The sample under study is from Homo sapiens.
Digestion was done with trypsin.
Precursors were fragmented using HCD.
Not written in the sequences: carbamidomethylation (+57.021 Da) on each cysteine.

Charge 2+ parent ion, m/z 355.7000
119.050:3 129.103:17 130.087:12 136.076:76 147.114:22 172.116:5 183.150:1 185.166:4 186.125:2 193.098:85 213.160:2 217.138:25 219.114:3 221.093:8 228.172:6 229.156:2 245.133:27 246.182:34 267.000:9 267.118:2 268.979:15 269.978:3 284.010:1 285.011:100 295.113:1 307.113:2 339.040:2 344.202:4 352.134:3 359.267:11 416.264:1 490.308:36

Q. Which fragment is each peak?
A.
y1 +K 147.114
y2 +V 246.182
y3 +I 359.267
y4 +M 490.308
b2 +GY 221.093
b3 +M 352.134
y1-H2O 129.103
y1-NH3 130.087
y2-H2O 228.172
y2-NH3 229.156
a2 193.098
internal IV-CO 185.166
internal IV 213.160
internal MI-CO 217.138
internal MI 245.133
internal YM-CO 267.118
internal YM 295.113
internal MIV 344.202
imm. Y 136.076

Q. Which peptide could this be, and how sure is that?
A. {"GYMIVK": 0.90}

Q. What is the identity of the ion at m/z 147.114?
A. m/z 147.114 is y1: the last residue (K), charge 1+.

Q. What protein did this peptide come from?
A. Interferon-induced GTP-binding protein Mx2 (MX2, P20592), residues 321 to 326 (other genes whose proteins hold it: 1).